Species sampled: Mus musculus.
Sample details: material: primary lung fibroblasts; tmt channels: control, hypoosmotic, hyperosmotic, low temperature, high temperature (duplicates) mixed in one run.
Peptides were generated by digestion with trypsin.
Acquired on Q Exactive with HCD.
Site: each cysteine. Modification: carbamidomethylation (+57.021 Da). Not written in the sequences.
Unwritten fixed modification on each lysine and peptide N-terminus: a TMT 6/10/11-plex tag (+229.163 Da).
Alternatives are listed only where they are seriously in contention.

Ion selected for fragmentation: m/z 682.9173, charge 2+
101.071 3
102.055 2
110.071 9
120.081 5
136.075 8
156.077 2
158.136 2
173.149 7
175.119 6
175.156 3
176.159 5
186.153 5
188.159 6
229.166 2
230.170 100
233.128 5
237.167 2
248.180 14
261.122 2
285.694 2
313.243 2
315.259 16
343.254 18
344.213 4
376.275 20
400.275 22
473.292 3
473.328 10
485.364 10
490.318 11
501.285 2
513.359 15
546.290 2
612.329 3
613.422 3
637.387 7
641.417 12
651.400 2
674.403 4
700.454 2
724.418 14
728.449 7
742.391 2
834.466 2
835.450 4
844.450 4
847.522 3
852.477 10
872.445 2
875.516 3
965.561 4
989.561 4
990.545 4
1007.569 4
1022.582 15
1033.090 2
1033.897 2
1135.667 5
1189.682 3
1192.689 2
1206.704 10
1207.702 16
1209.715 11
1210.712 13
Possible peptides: {"LGIQSFNK": "99%"}
Mods: only the fixed ones | Elemental formula: C57[13C]8H107N13[15N]2O16 | Mass error: -2.1 ppm | Intensity explained: 64% | Backbone bonds with an ion: 7 of 7 | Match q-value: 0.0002 | Neutral mass: 1363.820 Da
Peak identities: 101.071 = immonium Q | 120.081 = immonium F | 230.170 = whole tag | 315.259 = a1 | 343.254 = b1 | 376.275 = y1 | 400.275 = b2 | 473.292 = y2-NH3 | 485.364 = a3 | 490.318 = y2 | 513.359 = b3 | 613.422 = a4 | 637.387 = y3 | 641.417 = b4 | 674.403 = parent-NH3^2+ | 700.454 = a5 | 724.418 = y4 | 728.449 = b5 | 834.466 = y5-H2O | 835.450 = y5-NH3 | 847.522 = a6 | 852.477 = y5 | 875.516 = b6 | 965.561 = y6 | 989.561 = b7 | 1022.582 = y7